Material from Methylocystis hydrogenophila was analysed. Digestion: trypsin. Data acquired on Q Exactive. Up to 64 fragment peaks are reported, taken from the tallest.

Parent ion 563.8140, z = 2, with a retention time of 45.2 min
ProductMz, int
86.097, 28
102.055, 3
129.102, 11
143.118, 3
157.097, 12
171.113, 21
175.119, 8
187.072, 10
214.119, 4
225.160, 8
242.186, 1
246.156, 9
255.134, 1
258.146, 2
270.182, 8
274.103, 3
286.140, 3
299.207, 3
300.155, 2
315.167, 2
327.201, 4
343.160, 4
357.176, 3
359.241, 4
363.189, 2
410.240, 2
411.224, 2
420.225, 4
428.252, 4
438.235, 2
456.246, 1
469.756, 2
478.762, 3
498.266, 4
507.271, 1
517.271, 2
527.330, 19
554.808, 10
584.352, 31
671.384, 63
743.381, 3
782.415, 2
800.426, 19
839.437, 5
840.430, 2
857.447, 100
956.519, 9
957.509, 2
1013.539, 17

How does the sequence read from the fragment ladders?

The precursor sits at m/z 563.8140 with charge 2+, so the neutral mass is 1125.613 Da.

y series, read from the C-terminus, starting from water plus a proton (19.018):
y1 175.119: +156.101 = R
y2 246.156: +71.037 = A
y3 359.241: +113.085 = L/I
y5 527.330: +168.089 = possibly A + P (order not shown)
y6 584.352: +57.022 = G
y7 671.384: +87.032 = S
y8 800.426: +129.042 = E
y9 857.447: +57.021 = G
y10 956.519: +99.072 = V
y11 1013.539: +57.020 = G
Interval from the last y ion to the full peptide (MH+): 113.08 = L/I

From a start of one proton (1.007), the b ions read from the N-terminal end:
b2 171.113: +170.106 = possibly A + V, or G + L/I (order not shown)
b3 270.182: +99.069 = V
b4 327.201: +57.019 = G
b5 456.246: +129.045 = E

From these steps alone: LGVGESG(168.089 Da)LAR. I and L are not distinguished.

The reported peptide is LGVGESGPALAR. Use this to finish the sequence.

The gap of 168.089 is PA, calculated 168.090.
Calculated mass 1125.614 Da; observed 1125.613 Da.

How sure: 0.99
Fragment matches: 86.097 is Imm-L/I, 102.055 is Imm-E, 129.102 is int(GV-CO), 143.118 is a(2), 157.097 is int(GV), 171.113 is b(2), 175.119 is y(1), 187.072 is int(GE), 214.119 is int(GVG), 242.186 is a(3), 246.156 is y(2), 270.182 is b(3), 274.103 is int(GES), 286.140 is int(VGE), 299.207 is a(4), 327.201 is b(4), 343.160 is int(GVGE), 359.241 is y(3), 420.225 is y(9)-H2O++, 428.252 is a(5), 438.235 is b(5)-H2O, 456.246 is b(5), 469.756 is y(10)-H2O++, 478.762 is y(10)++, 498.266 is y(11)-H2O++, 507.271 is y(11)++, 527.330 is y(5), 554.808 is parent-H2O++, 584.352 is y(6), 671.384 is y(7), 782.415 is y(8)-H2O, 800.426 is y(8), 839.437 is y(9)-H2O, 840.430 is y(9)-NH3, 857.447 is y(9), 956.519 is y(10), 1013.539 is y(11)